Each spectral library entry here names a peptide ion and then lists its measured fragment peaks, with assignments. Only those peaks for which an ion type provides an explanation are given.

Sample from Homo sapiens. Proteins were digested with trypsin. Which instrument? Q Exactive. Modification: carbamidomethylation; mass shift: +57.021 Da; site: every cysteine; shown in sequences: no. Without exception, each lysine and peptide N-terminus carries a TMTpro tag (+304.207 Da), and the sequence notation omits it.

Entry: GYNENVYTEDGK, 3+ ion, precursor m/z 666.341
981.494, 100 <b6>;
882.425, 77 <b5>;
508.340, 66 <y2>;
623.367, 64 <y3>;
451.319, 61 <y1>;
752.410, 34 <y4>;
853.456, 29 <y5>;
768.382, 23 <b4>;
525.299, 17 <b2>;
305.214, 17 <tag ion>;
639.339, 14 <b3>
Confidence in the match: high, 99%

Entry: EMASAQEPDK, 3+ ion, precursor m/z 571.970
663.398, 100 <y3>;
723.366, 47 <b4>;
705.355, 44 <b4-H2O>;
794.402, 37 <b5>;
636.333, 34 <b3>;
566.346, 33 <y2>;
1051.503, 29 <b7>;
922.460, 18 <b6>;
434.260, 12 <b1>;
565.291, 10 <b2>;
776.395, 7 <b5-H2O>;
766.411, 5 <a5>
Confidence in the match: high, 99%

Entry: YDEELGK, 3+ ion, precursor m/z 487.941
508.340, 100 <y2>;
841.388, 84 <b4>;
712.345, 41 <b3>;
583.303, 23 <b2>;
451.319, 16 <y1>;
621.424, 12 <y3>;
813.392, 5 <a4>;
468.274, 5 <b1>;
684.351, 3 <a3>;
440.277, 2 <a1>
Confidence in the match: high, 99%